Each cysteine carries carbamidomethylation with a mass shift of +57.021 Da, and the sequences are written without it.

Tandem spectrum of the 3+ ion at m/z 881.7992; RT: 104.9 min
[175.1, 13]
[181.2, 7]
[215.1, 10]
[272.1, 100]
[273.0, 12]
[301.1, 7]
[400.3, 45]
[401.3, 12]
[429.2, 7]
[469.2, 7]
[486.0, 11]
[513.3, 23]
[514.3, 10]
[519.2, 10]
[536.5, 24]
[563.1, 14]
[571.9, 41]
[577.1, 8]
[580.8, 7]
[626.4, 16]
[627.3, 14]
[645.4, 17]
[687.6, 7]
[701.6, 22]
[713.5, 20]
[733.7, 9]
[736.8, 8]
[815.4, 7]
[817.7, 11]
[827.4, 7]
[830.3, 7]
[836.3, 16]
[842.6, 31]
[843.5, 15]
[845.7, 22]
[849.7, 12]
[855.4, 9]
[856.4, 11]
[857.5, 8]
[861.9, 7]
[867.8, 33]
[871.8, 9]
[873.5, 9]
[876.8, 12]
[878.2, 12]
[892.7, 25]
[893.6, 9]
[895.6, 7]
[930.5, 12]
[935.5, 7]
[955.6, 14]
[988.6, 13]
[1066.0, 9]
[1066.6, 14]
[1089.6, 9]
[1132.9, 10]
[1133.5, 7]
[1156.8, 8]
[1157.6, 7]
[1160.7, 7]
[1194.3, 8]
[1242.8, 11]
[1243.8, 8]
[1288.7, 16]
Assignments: 175.1: y1, 272.1: y2, 400.3: y3, 401.3: y3 13C, 429.2: b7^2, 513.3: y4, 514.3: y4 13C, 571.9: b10-H2O^2, 580.8: b10^2, 626.4: y5, 701.6: b12^2, 713.5: y6, 736.8: b13^2, 842.6: y7, 843.5: y7 13C, 892.7: b16-H2O^2, 935.5: y17-H2O^2, 955.6: y8, 988.6: b8, 1066.0: b19^2, 1089.6: b9, 1160.7: b10, 1242.8: y11, 1243.8: y11 13C, 1288.7: b11
Leading candidate: RLQTQETMTAQIADTIESILQPR
Estimated confidence: 0.99
Chemical formula: C111H191N33O39S; Mass error: +2.3 ppm; Backbone bonds with an ion: 15 of 22; Protein match: GTP cyclohydrolase 1 (folE, Q84FV8); Protein's organism: Methylorubrum extorquens

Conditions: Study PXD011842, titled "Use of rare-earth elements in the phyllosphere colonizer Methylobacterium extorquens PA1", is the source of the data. Sample organism: Methylorubrum extorquens PA1. The digestion used trypsin. Fragment spectra were generated by HCD and measured on Orbitrap Fusion. Fragment tolerance: 0.5 m/z.